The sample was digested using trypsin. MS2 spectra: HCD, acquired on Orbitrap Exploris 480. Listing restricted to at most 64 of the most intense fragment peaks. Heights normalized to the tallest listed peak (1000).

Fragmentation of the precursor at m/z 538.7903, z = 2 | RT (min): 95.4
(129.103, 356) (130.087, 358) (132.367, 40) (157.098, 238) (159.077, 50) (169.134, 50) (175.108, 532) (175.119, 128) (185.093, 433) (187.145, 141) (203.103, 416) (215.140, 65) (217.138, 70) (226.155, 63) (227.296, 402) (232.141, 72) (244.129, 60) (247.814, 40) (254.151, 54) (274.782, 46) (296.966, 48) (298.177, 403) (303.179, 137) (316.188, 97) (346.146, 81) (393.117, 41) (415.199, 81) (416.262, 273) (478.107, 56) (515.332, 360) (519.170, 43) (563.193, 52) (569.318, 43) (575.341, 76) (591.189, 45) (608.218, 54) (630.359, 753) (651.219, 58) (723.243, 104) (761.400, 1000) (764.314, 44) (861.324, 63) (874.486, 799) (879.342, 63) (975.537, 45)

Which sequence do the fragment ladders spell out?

Given a precursor m/z of 538.7903 and a charge of 2+, the neutral mass equals 1075.566 Da.

y series from the C-terminal end, starting value H2O + H+ (19.018):
y1 175.119: +156.101 = R
y2 232.141: +57.022 = G
y3 303.179: +71.038 = A
y4 416.262: +113.083 = L/I
y5 515.332: +99.070 = V
y6 630.359: +115.027 = D
y7 761.400: +131.041 = M
y8 874.486: +113.086 = L/I
y9 975.537: +101.051 = T
From: last y ion; to: whole peptide (MH+); difference: 101.04 = T

Stepping through the b ions from the N-terminus, beginning from a proton (1.007):
b2 203.103: +202.096 = a gap that could be A + M, or T + T
b3 316.188: +113.085 = L/I

Sequence matched: TTLMDVLAGR (theoretical mass 1075.570 Da). Caveat: nothing in these steps tells L from I.

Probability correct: 0.99
Ions assigned:
175.119  y1
232.141  y2
303.179  y3
416.262  y4
515.332  y5
630.359  y6
761.400  y7
874.486  y8
975.537  y9
203.103  b2
316.188  b3
185.093  b2-H2O
298.177  b3-H2O
175.108  a2
187.145  int. TL-CO
215.140  int. TL
346.146  int. MDV